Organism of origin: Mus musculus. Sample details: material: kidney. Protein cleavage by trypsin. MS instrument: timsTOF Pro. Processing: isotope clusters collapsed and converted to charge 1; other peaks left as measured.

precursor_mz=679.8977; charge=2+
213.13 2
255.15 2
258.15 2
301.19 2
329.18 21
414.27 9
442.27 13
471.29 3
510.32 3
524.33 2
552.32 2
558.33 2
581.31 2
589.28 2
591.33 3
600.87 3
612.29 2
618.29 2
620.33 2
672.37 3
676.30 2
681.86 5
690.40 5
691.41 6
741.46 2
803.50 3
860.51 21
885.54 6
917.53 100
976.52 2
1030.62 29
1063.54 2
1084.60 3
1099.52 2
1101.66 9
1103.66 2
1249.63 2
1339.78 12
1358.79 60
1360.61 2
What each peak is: y4 = 591.33, y5 +V = 690.40, y6 +I = 803.50, y7 +G = 860.51, y8 +G = 917.53, y9 +I = 1030.62, y10 +A = 1101.66, y11(2+) +V = 600.87, b3 +TGV = 258.15, b4 +A = 329.18, b5 +I = 442.27, a5 = 414.27, prec = 1358.79
Best match: TGVAIGGIVK[hydroxyisobutyryl]ETK, low; TGVAIGGIVKETK[hydroxyisobutyryl], very low
The doubt is over which residue is modified.
From protein: Unconventional myosin-VIIb (Myo7b, Q99MZ6)
Protein positions: 20-32
Organism: Mus musculus